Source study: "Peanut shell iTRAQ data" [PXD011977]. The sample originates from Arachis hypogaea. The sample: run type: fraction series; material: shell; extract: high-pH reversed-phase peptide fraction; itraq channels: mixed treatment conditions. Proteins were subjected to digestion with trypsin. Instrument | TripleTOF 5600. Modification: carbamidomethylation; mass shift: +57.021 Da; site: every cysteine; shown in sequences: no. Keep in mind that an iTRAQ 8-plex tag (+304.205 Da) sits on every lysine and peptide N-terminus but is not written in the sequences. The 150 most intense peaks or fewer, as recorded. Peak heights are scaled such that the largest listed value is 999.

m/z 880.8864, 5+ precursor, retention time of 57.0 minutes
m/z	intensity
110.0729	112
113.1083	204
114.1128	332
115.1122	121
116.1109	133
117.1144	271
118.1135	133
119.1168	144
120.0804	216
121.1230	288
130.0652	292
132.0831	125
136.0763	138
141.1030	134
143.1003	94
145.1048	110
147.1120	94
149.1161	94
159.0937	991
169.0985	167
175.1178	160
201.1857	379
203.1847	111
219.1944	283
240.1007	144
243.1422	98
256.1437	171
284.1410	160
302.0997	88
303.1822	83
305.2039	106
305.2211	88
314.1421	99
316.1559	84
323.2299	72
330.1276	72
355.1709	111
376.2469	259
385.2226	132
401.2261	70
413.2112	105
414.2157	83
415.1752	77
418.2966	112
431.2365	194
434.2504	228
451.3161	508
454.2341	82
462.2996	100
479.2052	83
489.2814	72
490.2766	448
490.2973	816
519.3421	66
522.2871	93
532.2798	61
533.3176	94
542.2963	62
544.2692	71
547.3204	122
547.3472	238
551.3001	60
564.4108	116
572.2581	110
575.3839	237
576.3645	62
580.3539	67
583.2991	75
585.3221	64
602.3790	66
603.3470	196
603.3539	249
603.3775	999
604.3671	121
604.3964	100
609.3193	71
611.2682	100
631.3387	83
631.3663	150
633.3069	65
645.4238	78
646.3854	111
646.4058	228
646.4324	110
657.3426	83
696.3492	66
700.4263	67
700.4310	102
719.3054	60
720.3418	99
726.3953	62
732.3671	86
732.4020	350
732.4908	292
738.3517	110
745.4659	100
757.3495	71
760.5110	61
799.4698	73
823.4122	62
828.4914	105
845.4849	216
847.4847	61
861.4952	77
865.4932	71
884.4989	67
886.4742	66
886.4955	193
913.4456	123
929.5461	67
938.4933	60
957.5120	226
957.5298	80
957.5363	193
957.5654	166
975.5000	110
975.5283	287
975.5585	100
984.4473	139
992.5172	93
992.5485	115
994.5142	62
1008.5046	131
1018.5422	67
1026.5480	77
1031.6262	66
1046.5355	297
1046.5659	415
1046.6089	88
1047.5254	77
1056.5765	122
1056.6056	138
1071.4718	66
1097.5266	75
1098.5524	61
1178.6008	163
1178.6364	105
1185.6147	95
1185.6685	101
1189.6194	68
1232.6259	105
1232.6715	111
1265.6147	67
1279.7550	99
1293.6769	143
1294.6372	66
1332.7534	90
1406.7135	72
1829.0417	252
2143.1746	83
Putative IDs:
- ANIPWAVEQNSTTLEWLVQSPPAFHTFGELPAIK | high
Mods: only the fixed ones; Calculated monoisotopic mass: 4399.3466 Da; Error: +11.1 ppm; Share of listed intensity explained: 33%; Cleavages seen: 15 of 33; Protein: Cytochrome c oxidase subunit 1 (cox1, A0A8F2YUS0); Residues: 487-520; Organism: Arachis hypogaea; Observed mass: 4399.396 Da
Peak assignments:
110.0729 Imm-H
113.1083 tag reporter
114.1128 tag reporter
115.1122 tag reporter
116.1109 tag reporter
117.1144 tag reporter
118.1135 tag reporter
119.1168 tag reporter
159.0937 Imm-W
376.2469 b1
451.3161 y1
462.2996 a2
490.2973 b2
542.2963 internal LEWL
564.4108 y2
575.3839 a3
603.3775 b3
631.3663 y9-H2O++
700.4310 b4
732.4908 y4
886.4955 b5
929.5461 a6
957.5363 b6
1031.6262 y7
1056.6056 b7
1185.6685 b8
1279.7550 y9
1829.0417 y14
2143.1746 y17